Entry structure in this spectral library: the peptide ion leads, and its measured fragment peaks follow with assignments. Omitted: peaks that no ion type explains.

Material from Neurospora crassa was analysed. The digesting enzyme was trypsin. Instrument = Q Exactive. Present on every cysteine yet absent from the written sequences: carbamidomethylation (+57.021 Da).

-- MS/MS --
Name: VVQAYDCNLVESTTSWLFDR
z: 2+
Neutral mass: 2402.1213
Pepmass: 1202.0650
'101.072' '6626' "Imm-Q"
'120.081' '1625' "Imm-F"
'136.076' '3909' "Imm-Y"
'171.150' '6133' "a2+"
'172.109' '1384' "internal QA-CO"
'175.120' '9380' "y1+"
'199.145' '5239' "b2+"
'200.104' '3201' "internal QA"
'228.134' '3354' "internal VQ"
'275.081' '1530' "internal CN"
'279.099' '1146' "internal YD"
'290.147' '2571' "y2+"
'299.172' '3091' "internal VQA"
'327.204' '10000' "b3+"
'363.166' '2050' "internal QAY"
'388.166' '1287' "internal CNL"
'398.243' '3672' "b4+"
'437.216' '5625' "y3+"
'478.192' '2186' "internal QAYD"
'503.192' '1573' "internal DCNL"
'550.300' '5620' "y4+"
'736.378' '2686' "y5+"
'823.413' '2462' "y6+"
'924.461' '2712' "y7+"
'1025.506' '2778' "y8+"
'1112.540' '6045' "y9+"
'1241.585' '7817' "y10+"
'1340.655' '5142' "y11+"
Assignment confidence: 99%